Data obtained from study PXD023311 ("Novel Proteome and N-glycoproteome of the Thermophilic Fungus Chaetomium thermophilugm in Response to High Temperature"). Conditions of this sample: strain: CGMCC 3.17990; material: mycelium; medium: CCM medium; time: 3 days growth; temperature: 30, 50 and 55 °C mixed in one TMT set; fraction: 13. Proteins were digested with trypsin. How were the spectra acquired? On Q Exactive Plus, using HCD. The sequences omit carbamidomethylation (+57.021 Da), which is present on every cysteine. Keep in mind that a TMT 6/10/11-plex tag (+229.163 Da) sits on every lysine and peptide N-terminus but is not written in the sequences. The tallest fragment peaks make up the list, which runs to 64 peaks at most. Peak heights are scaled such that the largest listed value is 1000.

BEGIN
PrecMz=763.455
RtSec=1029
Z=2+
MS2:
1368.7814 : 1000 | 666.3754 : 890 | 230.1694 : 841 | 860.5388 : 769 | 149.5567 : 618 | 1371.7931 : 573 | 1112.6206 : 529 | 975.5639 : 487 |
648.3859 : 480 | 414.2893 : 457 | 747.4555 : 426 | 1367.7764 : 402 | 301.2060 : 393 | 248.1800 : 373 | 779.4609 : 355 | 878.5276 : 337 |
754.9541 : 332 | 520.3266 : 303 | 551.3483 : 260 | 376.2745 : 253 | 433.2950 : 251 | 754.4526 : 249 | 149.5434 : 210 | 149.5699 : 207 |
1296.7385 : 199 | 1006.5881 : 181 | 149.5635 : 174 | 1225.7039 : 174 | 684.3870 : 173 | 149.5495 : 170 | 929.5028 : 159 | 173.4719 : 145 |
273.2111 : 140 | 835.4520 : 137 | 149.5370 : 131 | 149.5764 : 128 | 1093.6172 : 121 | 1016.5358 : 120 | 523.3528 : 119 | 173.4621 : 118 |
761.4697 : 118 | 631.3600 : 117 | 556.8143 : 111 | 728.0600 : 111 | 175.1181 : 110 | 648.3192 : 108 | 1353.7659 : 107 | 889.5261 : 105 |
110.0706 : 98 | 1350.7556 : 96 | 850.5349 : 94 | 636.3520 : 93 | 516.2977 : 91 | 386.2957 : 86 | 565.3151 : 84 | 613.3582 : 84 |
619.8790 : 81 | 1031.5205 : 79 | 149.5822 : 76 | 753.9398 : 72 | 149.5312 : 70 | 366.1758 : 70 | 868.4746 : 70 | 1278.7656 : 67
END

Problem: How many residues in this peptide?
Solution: Residue count: 10.

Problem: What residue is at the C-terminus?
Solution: K, lysine.

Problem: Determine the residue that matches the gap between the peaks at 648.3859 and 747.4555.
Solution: The gap amounts to 99.0696; the matching residue is valine (V) at residue mass 99.0684.

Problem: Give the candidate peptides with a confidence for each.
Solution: ALHDLVQSGK (99%)

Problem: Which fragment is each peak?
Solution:
* 110.0706 = immonium H
* 230.1694 = tag ion
* 273.2111 = a1
* 301.2060 = b1
* 366.1758 = LHD internal
* 376.2745 = y1
* 386.2957 = a2
* 414.2893 = b2
* 433.2950 = y2
* 520.3266 = y3
* 523.3528 = a3
* 551.3483 = b3
* 556.8143 = y8^2
* 613.3582 = y9^2
* 631.3600 = y4-17
* 648.3859 = y4
* 666.3754 = b4
* 747.4555 = y5
* 754.4526 = precursor-18^2
* 754.9541 = precursor-18^2+i
* 779.4609 = b5
* 850.5349 = a6
* 860.5388 = y6
* 878.5276 = b6
* 975.5639 = y7
* 1006.5881 = b7
* 1093.6172 = b8
* 1112.6206 = y8
* 1225.7039 = y9

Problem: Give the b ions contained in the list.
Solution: b1, b2, b3, b4, b5, b6, b7 and b8.

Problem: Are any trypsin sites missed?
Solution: No, none.

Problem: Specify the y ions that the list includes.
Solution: y1, y2, y3, y4, y5, y6, y7, y8 and y9.